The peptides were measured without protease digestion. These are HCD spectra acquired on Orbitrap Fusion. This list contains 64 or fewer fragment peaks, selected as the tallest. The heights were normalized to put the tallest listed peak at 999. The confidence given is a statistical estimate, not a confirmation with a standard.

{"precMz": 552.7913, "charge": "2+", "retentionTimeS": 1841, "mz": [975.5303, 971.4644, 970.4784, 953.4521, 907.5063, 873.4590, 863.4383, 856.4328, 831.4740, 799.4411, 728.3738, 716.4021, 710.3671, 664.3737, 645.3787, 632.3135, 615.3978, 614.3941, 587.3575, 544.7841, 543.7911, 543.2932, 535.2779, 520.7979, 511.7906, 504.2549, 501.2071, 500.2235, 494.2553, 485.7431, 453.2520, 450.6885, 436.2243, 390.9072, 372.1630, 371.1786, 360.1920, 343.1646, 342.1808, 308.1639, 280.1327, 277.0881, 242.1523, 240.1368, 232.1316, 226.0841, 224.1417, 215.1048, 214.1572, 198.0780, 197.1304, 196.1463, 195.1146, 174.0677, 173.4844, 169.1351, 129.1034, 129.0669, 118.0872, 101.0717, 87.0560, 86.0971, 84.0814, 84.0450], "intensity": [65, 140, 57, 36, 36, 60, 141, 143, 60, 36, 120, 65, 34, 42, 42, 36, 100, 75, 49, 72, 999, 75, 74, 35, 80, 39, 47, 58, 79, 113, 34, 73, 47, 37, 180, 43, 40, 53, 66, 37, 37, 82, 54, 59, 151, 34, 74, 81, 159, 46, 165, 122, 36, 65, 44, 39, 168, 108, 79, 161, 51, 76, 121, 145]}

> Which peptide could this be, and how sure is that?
{"QLM(+15.99)EKVQNV": "99%"}

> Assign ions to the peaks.
- 84.05: Imm-E-H2O
- 84.08: Imm-K-NH3
- 86.10: Imm-L/I
- 87.06: Imm-N
- 101.07: a1
- 118.09: y1
- 214.16: a2
- 215.10: y2-NH3
- 224.14: b2-H2O
- 232.13: y2
- 242.15: b2
- 277.09: internal M(+15.99)E
- 342.18: y3-H2O
- 343.16: y3-NH3
- 360.19: y3
- 371.18: b3-H2O
- 372.16: b3-NH3
- 485.74: b8-NH3++
- 494.26: b8++
- 500.22: b4-H2O
- 501.21: b4-NH3
- 504.25: internal M(+15.99)EKV
- 520.80: parent-CH4SO++
- 543.79: parent-H2O++
- 587.36: y5
- 716.40: y6
- 728.37: b6-NH3
- 799.44: y7-CH4SO
- 856.43: b7-NH3
- 863.44: y7
- 873.46: b7
- 970.48: b8-NH3

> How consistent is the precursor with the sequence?
+3.2 ppm, based on a calculated m/z of 552.7895.

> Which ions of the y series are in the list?
y1, y2, y3, y5, y6 and y7.